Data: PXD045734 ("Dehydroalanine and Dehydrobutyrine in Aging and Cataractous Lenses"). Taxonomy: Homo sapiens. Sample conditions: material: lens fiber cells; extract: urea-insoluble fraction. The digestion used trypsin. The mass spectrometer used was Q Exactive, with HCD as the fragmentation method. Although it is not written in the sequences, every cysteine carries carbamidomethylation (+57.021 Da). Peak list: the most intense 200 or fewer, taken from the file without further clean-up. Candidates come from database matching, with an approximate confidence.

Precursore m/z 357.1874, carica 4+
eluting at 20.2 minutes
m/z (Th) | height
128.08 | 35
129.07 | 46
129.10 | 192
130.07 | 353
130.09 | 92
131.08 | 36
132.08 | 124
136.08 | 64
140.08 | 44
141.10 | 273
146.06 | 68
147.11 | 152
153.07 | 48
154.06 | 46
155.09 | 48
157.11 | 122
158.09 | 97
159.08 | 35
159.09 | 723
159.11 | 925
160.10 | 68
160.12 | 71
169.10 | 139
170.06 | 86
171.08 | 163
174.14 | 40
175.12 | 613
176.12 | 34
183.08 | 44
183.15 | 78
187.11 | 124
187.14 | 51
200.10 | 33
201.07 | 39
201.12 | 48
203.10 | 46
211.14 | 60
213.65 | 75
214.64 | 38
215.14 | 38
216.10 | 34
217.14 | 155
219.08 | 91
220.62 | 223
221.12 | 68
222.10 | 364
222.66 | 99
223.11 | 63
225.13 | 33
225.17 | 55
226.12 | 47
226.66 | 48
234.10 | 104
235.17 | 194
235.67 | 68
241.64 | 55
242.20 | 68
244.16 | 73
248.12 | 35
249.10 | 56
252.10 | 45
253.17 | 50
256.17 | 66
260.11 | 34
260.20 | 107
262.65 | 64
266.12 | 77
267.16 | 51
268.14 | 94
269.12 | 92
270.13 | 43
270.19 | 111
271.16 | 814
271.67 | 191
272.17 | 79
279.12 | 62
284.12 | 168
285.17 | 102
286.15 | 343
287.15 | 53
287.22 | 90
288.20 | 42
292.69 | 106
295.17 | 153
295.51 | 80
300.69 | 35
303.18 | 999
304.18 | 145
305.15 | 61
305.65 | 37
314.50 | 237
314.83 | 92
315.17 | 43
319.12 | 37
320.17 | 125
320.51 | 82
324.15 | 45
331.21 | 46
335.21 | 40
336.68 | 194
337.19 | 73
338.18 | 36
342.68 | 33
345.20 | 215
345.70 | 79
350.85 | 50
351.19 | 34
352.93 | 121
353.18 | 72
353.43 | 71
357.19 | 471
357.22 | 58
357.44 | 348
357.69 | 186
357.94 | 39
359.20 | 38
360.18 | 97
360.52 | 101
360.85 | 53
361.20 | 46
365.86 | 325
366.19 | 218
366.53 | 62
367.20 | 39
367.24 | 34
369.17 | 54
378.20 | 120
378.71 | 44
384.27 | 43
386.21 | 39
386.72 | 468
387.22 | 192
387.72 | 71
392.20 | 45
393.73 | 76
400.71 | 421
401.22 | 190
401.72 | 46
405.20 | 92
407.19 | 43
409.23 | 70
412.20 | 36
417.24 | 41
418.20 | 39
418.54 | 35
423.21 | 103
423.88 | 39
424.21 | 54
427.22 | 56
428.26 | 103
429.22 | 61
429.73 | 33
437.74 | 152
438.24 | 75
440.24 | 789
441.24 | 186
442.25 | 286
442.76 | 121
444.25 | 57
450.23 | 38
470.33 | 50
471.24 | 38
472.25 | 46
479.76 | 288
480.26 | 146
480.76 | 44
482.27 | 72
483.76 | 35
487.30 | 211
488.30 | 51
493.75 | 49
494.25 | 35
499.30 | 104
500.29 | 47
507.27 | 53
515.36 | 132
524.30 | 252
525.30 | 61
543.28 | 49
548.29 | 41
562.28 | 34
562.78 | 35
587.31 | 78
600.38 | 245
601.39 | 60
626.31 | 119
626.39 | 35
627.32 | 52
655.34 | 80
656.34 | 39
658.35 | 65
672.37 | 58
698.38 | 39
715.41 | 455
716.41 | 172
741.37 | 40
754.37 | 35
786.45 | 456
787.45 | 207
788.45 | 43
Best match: RIRDMQWHQR
Conf.: near certain, 99%
Runners-up: none close
PTMs: none | Precursor error: -0.2 ppm | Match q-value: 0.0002 | Species: Homo sapiens | Observed mass: 1424.720 Da | Stretches of unproven order: none
Peak annotations: 175.12 -> y1 | 303.18 -> y2 | 440.24 -> y3 | 220.62 -> y3^2+ | 754.37 -> y5 | 423.88 -> y9^3+ | 270.19 -> b2 | 213.65 -> b3^2+ | 271.16 -> b4^2+ | 672.37 -> b5 | 336.68 -> b5^2+ | 400.71 -> b6^2+ | 493.75 -> b7^2+ | 562.28 -> b8^2+ | 157.11 -> y1-H2O | 158.09 -> y1-NH3 | 285.17 -> y2-H2O | 286.15 -> y2-NH3 | 423.21 -> y3-NH3 | 305.15 -> y4-NH3^2+ | 369.17 -> y5-NH3^2+ | 253.17 -> b2-NH3 | 524.30 -> b4-NH3 | 262.65 -> b4-NH3^2+ | 655.34 -> b5-NH3 | 392.20 -> b6-NH3^2+ | 242.20 -> a2 | 352.93 -> p-NH3^4+ | 357.19 -> p^4+ | 159.09 -> Imm-W | 160.10 -> Imm-W iso1 | 176.12 -> y1 iso1 | 221.12 -> y3^2+ iso1 | 271.67 -> b4^2+ iso1 | 272.17 -> b4^2+ iso2 | 287.15 -> y2-NH3 iso1 | 304.18 -> y2 iso1 | 305.65 -> y4-NH3^2+ iso1 | 337.19 -> b5^2+ iso1 | 353.18 -> p-NH3^4+ iso1 | 353.43 -> p-NH3^4+ iso2 | 357.44 -> p^4+ iso1 | 357.69 -> p^4+ iso2 | 357.94 -> p^4+ iso3 | 401.22 -> b6^2+ iso1 | 401.72 -> b6^2+ iso2 | 424.21 -> y9^3+ iso1 | 441.24 -> y3 iso1 | 494.25 -> b7^2+ iso1 | 525.30 -> b4-NH3 iso1 | 562.78 -> b8^2+ iso1 | 656.34 -> b5-NH3 iso1